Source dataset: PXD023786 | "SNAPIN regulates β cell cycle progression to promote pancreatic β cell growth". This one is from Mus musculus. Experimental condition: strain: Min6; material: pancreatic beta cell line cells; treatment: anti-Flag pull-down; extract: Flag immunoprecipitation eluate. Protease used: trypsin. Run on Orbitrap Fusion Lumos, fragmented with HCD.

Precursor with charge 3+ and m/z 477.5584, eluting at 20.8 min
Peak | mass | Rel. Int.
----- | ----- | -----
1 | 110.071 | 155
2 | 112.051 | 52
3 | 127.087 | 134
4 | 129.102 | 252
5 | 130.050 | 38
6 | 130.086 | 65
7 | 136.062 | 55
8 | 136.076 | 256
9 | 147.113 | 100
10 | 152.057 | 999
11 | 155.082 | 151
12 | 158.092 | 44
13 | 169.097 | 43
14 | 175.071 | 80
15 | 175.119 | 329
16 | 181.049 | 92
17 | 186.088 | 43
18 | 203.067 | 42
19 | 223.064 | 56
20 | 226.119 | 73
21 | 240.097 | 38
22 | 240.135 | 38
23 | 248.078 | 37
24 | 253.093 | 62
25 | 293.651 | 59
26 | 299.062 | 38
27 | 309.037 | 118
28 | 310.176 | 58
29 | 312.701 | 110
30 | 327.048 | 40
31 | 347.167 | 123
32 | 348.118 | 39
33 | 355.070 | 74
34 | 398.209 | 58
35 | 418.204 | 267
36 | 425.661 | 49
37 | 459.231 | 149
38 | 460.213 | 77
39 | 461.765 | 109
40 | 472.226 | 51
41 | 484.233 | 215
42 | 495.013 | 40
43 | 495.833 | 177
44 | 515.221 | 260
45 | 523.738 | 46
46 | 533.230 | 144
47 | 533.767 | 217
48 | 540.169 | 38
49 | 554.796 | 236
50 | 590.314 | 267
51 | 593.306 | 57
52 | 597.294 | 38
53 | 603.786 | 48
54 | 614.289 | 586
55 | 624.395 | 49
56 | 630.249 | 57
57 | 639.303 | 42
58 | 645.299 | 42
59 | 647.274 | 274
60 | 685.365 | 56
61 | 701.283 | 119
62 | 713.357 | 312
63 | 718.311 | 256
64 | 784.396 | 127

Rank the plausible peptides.
DGRADVVANDAGDR
Est. probability: 0.99

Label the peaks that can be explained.
y1-17: 158.09
y1: 175.12
y3: 347.17
y4: 418.20
b5: 515.22
y5: 533.23
b6: 614.29
y6-17: 630.25
y6: 647.27
a7: 685.37
y7-17: 701.28
b7: 713.36
y7: 718.31
b8: 784.40

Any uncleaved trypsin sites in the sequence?
Yes: after R3 (1 in all).

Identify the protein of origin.
Heat shock 70 kDa protein 14 (Hspa14, Q99M31), residues 20 to 33.

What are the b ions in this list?
b5, b6, b7 and b8.

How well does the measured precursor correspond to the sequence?
Compared with the calculated m/z (477.5588), the error amounts to -0.8 ppm.